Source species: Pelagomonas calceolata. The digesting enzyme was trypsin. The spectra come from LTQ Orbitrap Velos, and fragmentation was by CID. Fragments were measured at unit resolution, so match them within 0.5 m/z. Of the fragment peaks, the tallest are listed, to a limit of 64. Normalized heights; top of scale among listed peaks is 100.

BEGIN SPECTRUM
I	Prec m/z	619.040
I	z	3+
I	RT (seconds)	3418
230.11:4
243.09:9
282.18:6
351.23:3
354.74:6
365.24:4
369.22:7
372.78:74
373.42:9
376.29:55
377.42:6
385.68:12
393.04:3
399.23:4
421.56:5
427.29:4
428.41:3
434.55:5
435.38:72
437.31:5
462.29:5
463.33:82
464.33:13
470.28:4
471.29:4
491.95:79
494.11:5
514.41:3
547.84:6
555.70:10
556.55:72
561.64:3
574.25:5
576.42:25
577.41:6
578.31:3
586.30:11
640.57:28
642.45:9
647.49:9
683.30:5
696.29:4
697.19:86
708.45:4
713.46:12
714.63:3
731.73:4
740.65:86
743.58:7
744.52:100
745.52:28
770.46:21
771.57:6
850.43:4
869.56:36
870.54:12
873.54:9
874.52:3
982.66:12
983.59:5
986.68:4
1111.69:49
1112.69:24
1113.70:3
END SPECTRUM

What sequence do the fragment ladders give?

The precursor ion at m/z 619.040 carries charge 3+, so its neutral mass is 1854.098 Da.

Stepping through the y ions from the C-terminus, beginning from water plus a proton (19.018):
y1 376.29: +357.27 = K(+229.16)
y2 463.33: +87.04 = S
y3 576.42: +113.09 = L/I
y4 647.49: +71.07 = A
y5 744.52: +97.03 = P
y6 873.54: +129.02 = E
y7 986.68: +113.14 = L/I
Delta mass, final y ion to intact peptide (MH+): 868.43 = residues not identified by this step

The b-ion series, read from the N-terminus, with a start of 1.007 (one proton):
b(n) 642.45: +641.44 = residues not identified by this step
b(n) 713.46: +71.01 = A
b(n) 770.46: +57.00 = G
b(n) 869.56: +99.10 = V
b(n) 982.66: +113.10 = L/I
b(n) 1111.69: +129.03 = E

Result: (641.44 Da)AGVLEPALSK(tmt), incomplete where a mass is shown. L = Leu or Ile.

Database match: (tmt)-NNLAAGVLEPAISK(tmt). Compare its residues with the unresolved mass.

641.44 = (tmt)-NNLA (calculated 641.370)
The peptide's calculated mass is 1854.098 Da.

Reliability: 99%
Annotated peaks:
m/z 376.29: y1
m/z 463.33: y2
m/z 576.42: y3
m/z 647.49: y4
m/z 744.52: y5
m/z 372.78: y5^2
m/z 873.54: y6
m/z 437.31: y6^2
m/z 986.68: y7
m/z 642.45: b4
m/z 713.46: b5
m/z 770.46: b6
m/z 869.56: b7
m/z 435.38: b7^2
m/z 982.66: b8
m/z 491.95: b8^2
m/z 1111.69: b9
m/z 556.55: b9^2
m/z 640.57: b11^2
m/z 697.19: b12^2
m/z 740.65: b13^2
m/z 377.42: y1+i
m/z 464.33: y2+i
m/z 577.41: y3+i
m/z 714.63: b5+i
m/z 745.52: y5+i
m/z 771.57: b6+i
m/z 870.54: b7+i
m/z 874.52: y6+i
m/z 983.59: b8+i
m/z 1112.69: b9+i